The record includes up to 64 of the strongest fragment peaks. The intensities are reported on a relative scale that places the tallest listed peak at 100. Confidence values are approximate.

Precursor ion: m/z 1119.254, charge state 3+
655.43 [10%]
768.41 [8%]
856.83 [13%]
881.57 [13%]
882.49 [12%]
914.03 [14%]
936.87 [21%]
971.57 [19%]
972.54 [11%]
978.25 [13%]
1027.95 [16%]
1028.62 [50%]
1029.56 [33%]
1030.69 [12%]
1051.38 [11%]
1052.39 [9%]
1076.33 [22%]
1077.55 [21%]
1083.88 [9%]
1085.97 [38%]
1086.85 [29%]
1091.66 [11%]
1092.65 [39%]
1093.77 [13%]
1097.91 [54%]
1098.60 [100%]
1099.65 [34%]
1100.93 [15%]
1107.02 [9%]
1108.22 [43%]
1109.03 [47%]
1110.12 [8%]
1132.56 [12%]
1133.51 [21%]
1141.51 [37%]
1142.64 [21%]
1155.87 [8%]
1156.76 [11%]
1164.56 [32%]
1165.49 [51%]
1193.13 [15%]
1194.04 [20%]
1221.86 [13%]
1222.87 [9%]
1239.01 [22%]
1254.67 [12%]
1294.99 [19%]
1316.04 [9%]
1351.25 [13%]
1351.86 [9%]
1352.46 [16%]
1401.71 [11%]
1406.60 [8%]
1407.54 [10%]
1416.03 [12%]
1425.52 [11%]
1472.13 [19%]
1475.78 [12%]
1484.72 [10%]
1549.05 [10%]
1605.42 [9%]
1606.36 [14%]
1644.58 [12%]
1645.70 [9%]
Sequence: VADKIQLINNM[Oxidation]LDKVNEM[Oxidation]IIGGGMAFTFLK
ID confidence: 0.99
Next best: nothing close
Molecular formula: C149H247N37O44S3 | Matched intensity: 43% | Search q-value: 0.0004 | Residues whose order the peaks leave open: V1-K4, I5-L7, N9-D13, K14-V15, N16-E17, G23-M24, A25-F28
Labelled peaks:
655.43  y5 or b6
768.41  b7
856.83  b15^2
881.57  b8
936.87  y17^2
971.57  y9
972.54  y9 iso1
978.25  b17^2
1028.62  y10
1029.56  y10 iso1
1091.66  b10-H2O
1092.65  b10-NH3
1093.77  b10-NH3 iso1
1108.22  b19^2
1141.51  y11
1142.64  y11 iso1
1155.87  b20-H2O^2
1164.56  b20^2
1193.13  b21^2
1221.86  b22^2
1254.67  y12
1294.99  y23^2
1316.04  b24^2
1351.25  y24^2 or b25^2
1401.71  y13
1472.13  y26^2
1484.72  b13
1549.05  b28^2
1605.42  b29^2

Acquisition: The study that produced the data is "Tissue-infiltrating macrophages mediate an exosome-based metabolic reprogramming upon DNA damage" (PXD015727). The sample comes from Mus musculus. Sample details: run type: fraction series; material: bone marrow-derived macrophage conditioned medium; medium: serum-free medium; time: 24 hours culture; extract: SDS-PAGE gel slices, in-gel trypsin digest. Digested with trypsin. The instrument in this experiment was LTQ Orbitrap. Fragment m/z values are accurate only to about 0.5.